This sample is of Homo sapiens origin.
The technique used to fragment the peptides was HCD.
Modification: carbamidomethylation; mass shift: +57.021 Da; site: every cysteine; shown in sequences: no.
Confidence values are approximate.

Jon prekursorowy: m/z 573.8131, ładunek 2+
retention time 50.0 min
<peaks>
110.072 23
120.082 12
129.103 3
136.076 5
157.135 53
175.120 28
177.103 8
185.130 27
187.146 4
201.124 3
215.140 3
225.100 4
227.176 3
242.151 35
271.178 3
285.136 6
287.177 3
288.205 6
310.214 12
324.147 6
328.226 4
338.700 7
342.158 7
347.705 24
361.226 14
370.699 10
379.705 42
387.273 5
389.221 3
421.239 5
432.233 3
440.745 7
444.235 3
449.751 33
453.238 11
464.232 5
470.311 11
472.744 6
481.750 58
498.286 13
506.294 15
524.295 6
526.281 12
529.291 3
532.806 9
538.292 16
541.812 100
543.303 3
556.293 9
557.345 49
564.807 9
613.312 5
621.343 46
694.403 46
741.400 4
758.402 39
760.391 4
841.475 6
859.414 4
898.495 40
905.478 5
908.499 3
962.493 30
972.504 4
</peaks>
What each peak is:
175.120 y1 +R
288.205 y2 +I
387.273 y3 +V
621.343 y5 +SM[+15.9949]
758.402 y6 +H
379.705 y6++
905.478 y7 +F
453.238 y7++
962.493 y8 +G
481.750 y8++
538.292 y9++ +L
185.130 b2 +AL
242.151 b3 +G
389.221 b4 +F
526.281 b5 +H
613.312 b6 +S
859.414 b8 +M[+15.9949]V
972.504 b9 +I
271.178 y2-NH3
470.311 y4-CH4SO
557.345 y5-CH4SO
694.403 y6-CH4SO
347.705 y6-CH4SO++
370.699 y6-H2O++
841.475 y7-CH4SO
421.239 y7-CH4SO++
444.235 y7-H2O++
898.495 y8-CH4SO
449.751 y8-CH4SO++
472.744 y8-H2O++
506.294 y9-CH4SO++
529.291 y9-H2O++
908.499 b9-CH4SO
157.135 a2
361.226 a4
498.286 a5
541.812 precursor-CH4SO++
564.807 precursor-H2O++
225.100 int HS
285.136 int FH
342.158 int GFH
110.072 H immonium
120.082 F immonium
Candidate: ALGFHSM[+15.9949]VIR
Confidence: almost certain, 99%
Mods: oxidation on M7 | Formula: C51H83N15O13S | Calculated mass: 1145.6015 Da | Backbone bonds with an ion: 9 of 9 | Taxon: Homo sapiens | Observed mass: 1145.612 Da | Order not fixed by the main ion series: none